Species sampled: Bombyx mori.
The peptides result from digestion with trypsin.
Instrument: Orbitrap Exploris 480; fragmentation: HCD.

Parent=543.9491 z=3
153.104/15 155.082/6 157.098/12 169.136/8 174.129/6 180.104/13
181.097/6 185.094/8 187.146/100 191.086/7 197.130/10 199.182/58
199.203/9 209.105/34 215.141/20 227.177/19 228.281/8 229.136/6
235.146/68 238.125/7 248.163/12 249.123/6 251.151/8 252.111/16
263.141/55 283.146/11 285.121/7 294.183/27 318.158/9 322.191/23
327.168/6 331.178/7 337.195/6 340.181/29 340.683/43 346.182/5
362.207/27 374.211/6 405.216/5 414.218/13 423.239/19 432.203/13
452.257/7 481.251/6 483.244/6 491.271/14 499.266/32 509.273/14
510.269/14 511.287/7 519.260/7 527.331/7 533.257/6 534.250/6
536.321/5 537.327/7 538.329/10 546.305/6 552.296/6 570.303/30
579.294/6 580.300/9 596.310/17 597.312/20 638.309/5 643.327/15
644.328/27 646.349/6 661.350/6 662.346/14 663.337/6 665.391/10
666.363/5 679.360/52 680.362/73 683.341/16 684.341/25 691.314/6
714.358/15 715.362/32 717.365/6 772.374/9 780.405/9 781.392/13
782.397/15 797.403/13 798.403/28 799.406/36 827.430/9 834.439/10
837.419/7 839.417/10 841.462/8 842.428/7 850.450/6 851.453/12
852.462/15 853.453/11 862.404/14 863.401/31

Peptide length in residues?
16 amino acid residues.

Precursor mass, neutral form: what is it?
The neutral mass is 1628.825 Da, from (m/z − 1.00728) × 3.

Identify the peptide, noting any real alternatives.
TLAHLQEGPSSGSAFK, 0.99

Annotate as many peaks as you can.
- 187.146: a2
- 197.130: b2-H2O
- 215.141: b2
- 294.183: y2
- 423.239: b4
- 452.257: y4
- 491.271: y5-H2O
- 509.273: y5
- 510.269: y15+++
- 536.321: b5
- 596.310: y6
- 683.341: y7
- 780.405: y8
- 837.419: y9
- 850.450: b8